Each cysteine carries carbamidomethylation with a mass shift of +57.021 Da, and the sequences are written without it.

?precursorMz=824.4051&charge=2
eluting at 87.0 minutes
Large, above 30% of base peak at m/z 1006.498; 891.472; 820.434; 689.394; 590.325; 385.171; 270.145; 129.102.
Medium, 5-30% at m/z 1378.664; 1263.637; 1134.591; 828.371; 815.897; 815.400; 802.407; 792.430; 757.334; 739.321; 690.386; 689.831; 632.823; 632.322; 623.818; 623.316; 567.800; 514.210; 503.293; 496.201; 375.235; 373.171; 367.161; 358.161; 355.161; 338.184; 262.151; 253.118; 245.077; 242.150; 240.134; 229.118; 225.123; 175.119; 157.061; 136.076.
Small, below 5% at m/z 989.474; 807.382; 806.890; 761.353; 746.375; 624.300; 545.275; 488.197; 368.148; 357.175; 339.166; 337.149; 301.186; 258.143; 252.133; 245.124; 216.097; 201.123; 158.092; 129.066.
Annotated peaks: 175.119 y1 +R; 262.151 y2 +S; 375.235 y3 +L; 503.293 y4 +Q; 590.325 y5 +S; 689.394 y6 +V; 820.434 y7 +M; 891.472 y8 +A; 1006.498 y9 +D; 1134.591 y10 +K; 567.800 y10^2+; 1263.637 y11 +E; 632.322 y11^2+; 1378.664 y12 +D; 689.831 y12^2+; 746.375 y13^2+ +L; 157.061 b1 +[Formyl]-Q; 270.145 b2 +L; 385.171 b3 +D; 514.210 b4 +E; 757.334 b6 +KD; 828.371 b7 +A; 158.092 y1-17; 245.124 y2-17; 989.474 y9-17; 623.316 y11-18^2+; 252.133 b2-18; 253.118 b2-17; 367.161 b3-18; 368.148 b3-17; 496.201 b4-18; 624.300 b5-18; 739.321 b6-18; 129.066 a1; 242.150 a2; 357.175 a3; 815.400 precursor-18^2+; 815.897 precursor-17^2+; 201.123 internal-LS; 216.097 internal-SQ; 229.118 internal-LD; 240.134 internal-EK-18; 245.077 internal-DE; 258.143 internal-EK; 355.161 internal-DEK-18; 358.161 internal-LDE; 373.171 internal-DEK; 488.197 internal-DEKD; 623.818 y11-18^2+ iso1; 632.823 y11^2+ iso1
Suggested sequence: [Formyl]-QLDEKDAMVSQLSR (confidence 60%)
Measured neutral mass: 1646.796 Da

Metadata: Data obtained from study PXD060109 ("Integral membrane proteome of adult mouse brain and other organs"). Sampled organism(s): Mus musculus. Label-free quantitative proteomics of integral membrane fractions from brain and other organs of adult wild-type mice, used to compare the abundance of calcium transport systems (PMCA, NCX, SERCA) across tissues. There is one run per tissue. Recorded for this sample: genotype: wild type; material: skeletal muscle; extract: integral membrane fraction (carbonate-extracted); time: adult. The digestion used trypsin.